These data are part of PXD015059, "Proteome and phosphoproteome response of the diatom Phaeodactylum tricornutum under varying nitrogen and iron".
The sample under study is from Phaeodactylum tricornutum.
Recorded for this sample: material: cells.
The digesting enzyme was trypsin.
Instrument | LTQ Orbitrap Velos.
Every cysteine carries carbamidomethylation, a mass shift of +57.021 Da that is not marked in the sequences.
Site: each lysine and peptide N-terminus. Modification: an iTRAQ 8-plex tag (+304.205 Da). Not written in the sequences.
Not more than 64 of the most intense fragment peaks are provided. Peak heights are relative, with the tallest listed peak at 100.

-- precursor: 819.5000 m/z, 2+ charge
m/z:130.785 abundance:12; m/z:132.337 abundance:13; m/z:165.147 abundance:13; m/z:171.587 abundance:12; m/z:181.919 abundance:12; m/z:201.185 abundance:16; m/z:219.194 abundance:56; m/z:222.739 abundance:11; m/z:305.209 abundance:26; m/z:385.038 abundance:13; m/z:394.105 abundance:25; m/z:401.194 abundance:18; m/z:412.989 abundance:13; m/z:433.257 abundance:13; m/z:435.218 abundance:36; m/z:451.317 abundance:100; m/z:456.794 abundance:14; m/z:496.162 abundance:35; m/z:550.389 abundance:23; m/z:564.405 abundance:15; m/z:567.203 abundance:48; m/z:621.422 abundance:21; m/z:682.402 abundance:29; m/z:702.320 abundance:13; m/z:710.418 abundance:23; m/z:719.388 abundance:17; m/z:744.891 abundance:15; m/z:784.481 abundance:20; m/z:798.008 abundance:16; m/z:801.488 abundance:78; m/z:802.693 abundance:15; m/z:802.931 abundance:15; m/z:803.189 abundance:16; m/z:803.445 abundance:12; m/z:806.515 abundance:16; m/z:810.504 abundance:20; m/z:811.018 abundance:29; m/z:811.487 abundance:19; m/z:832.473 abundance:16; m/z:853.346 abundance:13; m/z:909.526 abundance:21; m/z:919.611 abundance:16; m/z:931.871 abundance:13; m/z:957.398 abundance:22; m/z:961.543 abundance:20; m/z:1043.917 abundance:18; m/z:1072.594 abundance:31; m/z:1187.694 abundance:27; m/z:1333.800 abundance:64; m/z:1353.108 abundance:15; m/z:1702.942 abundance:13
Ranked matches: {"NASAAIELIK": "good, 95%"}
PTMs: only the fixed ones; Molecular formula: C59[13C]14H128N18[15N]2O21; Precursor mass error: -7.3 ppm; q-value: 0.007; Protein: ATPase family AAA domain-containing protein (PTTT1_LOCUS47451, A0A8J9X881); Residues: 53-62; Protein's organism: Phaeodactylum tricornutum; Measured neutral mass: 1636.985 Da; Residues the ladder does not order: N1-A5
Fragment ions: 451.317 (y1), 564.405 (y2), 719.388 (b5), 806.515 (y4), 810.504 (prec-H2O 2+), 832.473 (b6), 919.611 (y5), 961.543 (b7), 1187.694 (b9)